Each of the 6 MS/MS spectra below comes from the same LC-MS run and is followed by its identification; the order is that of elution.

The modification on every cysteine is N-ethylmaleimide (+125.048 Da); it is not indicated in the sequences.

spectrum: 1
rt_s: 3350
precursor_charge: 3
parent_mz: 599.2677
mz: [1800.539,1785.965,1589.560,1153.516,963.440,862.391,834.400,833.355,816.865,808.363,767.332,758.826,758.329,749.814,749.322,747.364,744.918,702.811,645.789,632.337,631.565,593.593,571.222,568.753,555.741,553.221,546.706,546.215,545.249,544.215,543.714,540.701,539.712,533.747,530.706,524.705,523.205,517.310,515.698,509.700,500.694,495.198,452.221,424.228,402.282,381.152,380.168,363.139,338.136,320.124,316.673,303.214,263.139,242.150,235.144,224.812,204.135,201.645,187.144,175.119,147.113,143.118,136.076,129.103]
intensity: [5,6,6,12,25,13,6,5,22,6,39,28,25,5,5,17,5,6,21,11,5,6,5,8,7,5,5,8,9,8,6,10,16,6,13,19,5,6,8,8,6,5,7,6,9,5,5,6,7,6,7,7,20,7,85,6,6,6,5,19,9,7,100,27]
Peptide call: YVENHW[Trp->Kynurenin]TDDDDVKR
ID confidence: high, 90%
Fragment ions: immonium Y 136.076; a2 235.144; y12++ 767.332; y12-NH3++ 758.826; y12-H2O++ 758.329; y8 963.440; y13++ 816.865; y10++ 645.789; b2 263.139; y1 175.119; y6 747.364; y7 862.391; y9 1153.516; y5 632.337; y3 402.282; HW[Trp->Kynurenin]TD internal 544.215; y5++ 316.673; y2 303.214; y3++ 201.645; ENH-H2O internal 363.139; y4 517.310; y11++ 702.811; p-NH3+++ 593.593; ENHW[Trp->Kynurenin] internal 571.222; ENH internal 381.152; b6 833.355

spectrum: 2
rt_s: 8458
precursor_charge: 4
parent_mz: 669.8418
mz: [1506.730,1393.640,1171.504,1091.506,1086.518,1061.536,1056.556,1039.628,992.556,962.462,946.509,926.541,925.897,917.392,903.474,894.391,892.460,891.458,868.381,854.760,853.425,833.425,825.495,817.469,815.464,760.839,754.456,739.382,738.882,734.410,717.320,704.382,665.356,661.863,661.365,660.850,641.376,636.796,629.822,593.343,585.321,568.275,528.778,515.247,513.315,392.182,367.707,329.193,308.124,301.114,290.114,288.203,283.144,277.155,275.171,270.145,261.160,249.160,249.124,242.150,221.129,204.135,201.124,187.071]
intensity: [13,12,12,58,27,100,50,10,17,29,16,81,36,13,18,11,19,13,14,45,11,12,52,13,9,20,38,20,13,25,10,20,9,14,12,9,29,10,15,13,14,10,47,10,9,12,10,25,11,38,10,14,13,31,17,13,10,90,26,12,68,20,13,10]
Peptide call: IGSNEVRDSAGIGSYLPSHM[Oxidation]SLLAGK with an M+1 precursor
ID confidence: high, 90%
Fragment ions: y10 1056.556; y10++ 528.778; y25+++ 854.760; b19-NH3++ 962.462; b11 1086.518; y2 204.135; b7-NH3 739.382; p+++ 892.460; y3 275.171; y10-CH4SO 992.556; y11++ 585.321; b15 1506.730; y14++ 738.882; AGI internal 242.150; GSY internal 308.124; b8-H2O 853.425; b10++ 515.247; GSY-H2O internal 290.114

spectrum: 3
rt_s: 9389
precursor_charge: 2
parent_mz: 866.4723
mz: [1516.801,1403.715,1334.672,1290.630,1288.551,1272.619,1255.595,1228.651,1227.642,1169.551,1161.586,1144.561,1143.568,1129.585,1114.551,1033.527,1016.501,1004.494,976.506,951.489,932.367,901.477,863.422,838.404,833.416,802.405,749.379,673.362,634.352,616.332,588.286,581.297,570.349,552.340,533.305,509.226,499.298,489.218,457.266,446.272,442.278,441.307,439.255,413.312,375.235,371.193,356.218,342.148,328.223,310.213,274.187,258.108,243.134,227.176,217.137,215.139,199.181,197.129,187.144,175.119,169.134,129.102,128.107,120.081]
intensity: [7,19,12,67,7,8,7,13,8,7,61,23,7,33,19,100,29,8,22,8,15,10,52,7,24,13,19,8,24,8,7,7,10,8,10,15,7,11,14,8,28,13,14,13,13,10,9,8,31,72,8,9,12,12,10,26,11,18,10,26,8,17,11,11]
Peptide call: LTLLEQGLNDTSATVR with an M+1 precursor
ID confidence: very high, 99%
Fragment ions: y10 1033.527; b3-H2O 310.213; y12 1290.630; y11 1161.586; y8 863.422; b3 328.223; y10-NH3 1016.501; b2 215.139; y1 175.119; y6 634.352; y11-NH3 1144.561; y9 976.506; y7 749.379; y13 1403.715; b2-H2O 197.129; TLLE internal 457.266; y3 375.235; a4 413.312; b4 441.307; LE internal 243.134; LL internal 227.176; LL-CO internal 199.181; a2 187.144; y5 533.305; LEQ internal 371.193; b5 570.349; LLE internal 356.218; EQ internal 258.108; b5-H2O 552.340; y4 446.272; y12-H2O 1272.619; y2 274.187; y14 1516.801; y11-H2O 1143.568; y11++ 581.297

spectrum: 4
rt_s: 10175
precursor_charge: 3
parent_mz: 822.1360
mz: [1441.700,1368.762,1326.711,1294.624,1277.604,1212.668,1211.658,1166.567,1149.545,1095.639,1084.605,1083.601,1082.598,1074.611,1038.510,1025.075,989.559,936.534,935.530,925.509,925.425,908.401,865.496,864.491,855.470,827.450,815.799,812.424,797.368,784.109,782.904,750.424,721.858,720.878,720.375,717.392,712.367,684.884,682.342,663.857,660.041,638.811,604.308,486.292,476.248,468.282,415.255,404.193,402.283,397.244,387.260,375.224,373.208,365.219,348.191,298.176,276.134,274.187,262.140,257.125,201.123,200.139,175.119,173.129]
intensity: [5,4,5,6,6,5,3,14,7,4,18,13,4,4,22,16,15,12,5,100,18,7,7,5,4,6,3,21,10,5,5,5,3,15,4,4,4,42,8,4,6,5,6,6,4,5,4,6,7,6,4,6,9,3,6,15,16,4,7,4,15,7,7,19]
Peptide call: ITTVAKPVGLDPITLLQERENR with an M+1 precursor
ID confidence: high, 90%
Fragment ions: y16++ 925.509; y11++ 684.884; y18++ 1025.075; b3-H2O 298.176; y17++ 989.559; TTVA internal 373.208; y1 175.119; b4-H2O 397.244; b5 486.292; y14++ 827.450; y21+++ 784.109; y20+++ 750.424; b5-H2O 468.282; y11 1368.762; y19++ 1074.611; b11 1095.639; a4 387.260; b4 415.255; p-H2O+++ 815.799

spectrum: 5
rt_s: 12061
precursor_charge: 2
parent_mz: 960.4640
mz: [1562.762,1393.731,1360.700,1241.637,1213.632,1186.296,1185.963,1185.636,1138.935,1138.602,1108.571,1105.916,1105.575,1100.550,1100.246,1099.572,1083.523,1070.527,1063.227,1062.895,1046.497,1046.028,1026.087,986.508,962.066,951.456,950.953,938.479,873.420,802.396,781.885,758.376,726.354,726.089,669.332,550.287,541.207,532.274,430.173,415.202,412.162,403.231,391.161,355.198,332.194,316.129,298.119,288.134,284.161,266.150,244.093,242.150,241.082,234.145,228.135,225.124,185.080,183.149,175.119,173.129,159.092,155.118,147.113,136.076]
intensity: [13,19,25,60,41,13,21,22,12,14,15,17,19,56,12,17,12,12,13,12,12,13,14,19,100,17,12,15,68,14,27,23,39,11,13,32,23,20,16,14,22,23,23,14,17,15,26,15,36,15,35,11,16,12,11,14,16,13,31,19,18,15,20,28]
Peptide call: EWNEFLNIFGHEAGQK with an M+1 precursor
ID confidence: very high, 99%
Fragment ions: y8 873.420; y10 1100.550; y11 1213.632; y7 726.354; b2-H2O 298.119; y12 1360.700; NEF internal 391.161; y4 403.231; b4-H2O 541.207; b3-H2O 412.162; y1 147.113; y5 532.274; y9 986.508; immonium W 159.092; p-H2O++ isotope 951.456; y3 332.194; b3 430.173; a2 288.134; b2 316.129; y14++ 802.396; y6 669.332; y10-NH3 1083.523; b8 1046.497; p-H2O++ 950.953

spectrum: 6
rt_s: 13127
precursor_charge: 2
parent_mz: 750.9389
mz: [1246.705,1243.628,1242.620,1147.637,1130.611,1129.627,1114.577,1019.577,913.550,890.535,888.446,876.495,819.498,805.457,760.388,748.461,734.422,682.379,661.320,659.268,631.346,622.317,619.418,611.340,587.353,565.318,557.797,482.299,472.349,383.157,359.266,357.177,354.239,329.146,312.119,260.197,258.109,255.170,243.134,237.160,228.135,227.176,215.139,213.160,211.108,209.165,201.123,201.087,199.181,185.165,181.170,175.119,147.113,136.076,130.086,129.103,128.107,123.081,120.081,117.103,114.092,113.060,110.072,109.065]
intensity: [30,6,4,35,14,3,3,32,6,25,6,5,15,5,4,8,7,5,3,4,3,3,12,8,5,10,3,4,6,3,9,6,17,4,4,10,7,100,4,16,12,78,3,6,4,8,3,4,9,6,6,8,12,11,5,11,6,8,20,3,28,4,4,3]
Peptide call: [Acetyl]-VLVQEAAEFLVLK
ID confidence: high, 85%
Fragment ions: b2 255.170; a2 227.176; y10 1147.637; y9 1019.577; y11 1246.705; a1 114.092; y8 890.535; immonium F 120.081; b3 354.239; b2-H2O 237.160; y7 819.498; y10-NH3 1130.611; y5 619.418; y1 147.113; VQ internal 228.135; y1-H2O 129.103; y2 260.197; y10-H2O++ 565.318; y3 359.266; y6 748.461; b5 611.340; QE internal 258.109; VQE internal 357.177; y4 472.349; LV internal 213.160; LV-CO internal 185.165; y1-NH3 130.086; b6 682.379; QEA internal 329.146; b4 482.299; EA internal 201.087; y10-H2O 1129.627

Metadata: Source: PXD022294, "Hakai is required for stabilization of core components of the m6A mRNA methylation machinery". Taxon: Drosophila melanogaster. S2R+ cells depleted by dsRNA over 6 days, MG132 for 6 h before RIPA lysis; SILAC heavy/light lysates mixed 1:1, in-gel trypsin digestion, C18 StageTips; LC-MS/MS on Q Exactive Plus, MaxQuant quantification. The sample: strain: S2R+; material: cells; genotype: control knockdown (lacZ dsRNA). Protein digestion was performed with trypsin. Spectra from Q Exactive Plus, fragmentation method HCD.